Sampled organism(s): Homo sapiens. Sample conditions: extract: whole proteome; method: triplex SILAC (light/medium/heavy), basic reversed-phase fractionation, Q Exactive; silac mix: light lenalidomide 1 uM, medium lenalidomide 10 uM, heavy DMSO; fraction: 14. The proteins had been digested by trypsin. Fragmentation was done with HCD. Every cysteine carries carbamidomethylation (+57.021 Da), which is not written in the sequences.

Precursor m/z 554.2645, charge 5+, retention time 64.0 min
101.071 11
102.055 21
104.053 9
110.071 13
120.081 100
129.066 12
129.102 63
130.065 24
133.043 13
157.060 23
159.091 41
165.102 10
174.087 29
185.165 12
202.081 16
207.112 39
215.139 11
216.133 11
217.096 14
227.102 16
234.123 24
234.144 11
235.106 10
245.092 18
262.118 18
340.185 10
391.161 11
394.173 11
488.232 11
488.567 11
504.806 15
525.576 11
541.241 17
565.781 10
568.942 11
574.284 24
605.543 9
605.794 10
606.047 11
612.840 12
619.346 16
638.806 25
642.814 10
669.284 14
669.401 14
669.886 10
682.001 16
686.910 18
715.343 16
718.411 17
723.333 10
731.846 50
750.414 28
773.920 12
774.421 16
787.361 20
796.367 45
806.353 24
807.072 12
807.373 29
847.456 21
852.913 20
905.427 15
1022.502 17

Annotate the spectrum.
234.144  y2
394.173  y3
541.241  y4
806.353  y6
905.427  y7
574.284  y9++
638.806  y10++
731.846  y11++
488.232  y11+++
796.367  y12++
852.913  y13++
568.942  y13+++
1022.502  y16++
682.001  y16+++
202.081  b2
129.102  y1-H2O
216.133  y2-H2O
262.118  y4-H2O++
723.333  y11-NH3++
787.361  y12-H2O++
174.087  a2
207.112  int(SF-CO)
217.096  int(SF-H2O)
227.102  int(PE)
235.106  int(SF)
340.185  int(PEI)
101.071  imm(Q)
102.055  imm(E)
110.071  imm(H)
120.081  imm(F)
133.043  imm(C(cam))
159.091  imm(W)
488.567  y11+++ isotope

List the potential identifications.
  NSFCSKPEILEWENKVHQFCSK (99%)

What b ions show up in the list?
b2.

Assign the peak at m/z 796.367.
The ion y12++ accounts for m/z 796.367: the last 12 residues (EWENKVHQFCSK), charge 2+.

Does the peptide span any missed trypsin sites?
Missed sites: 1, after K15.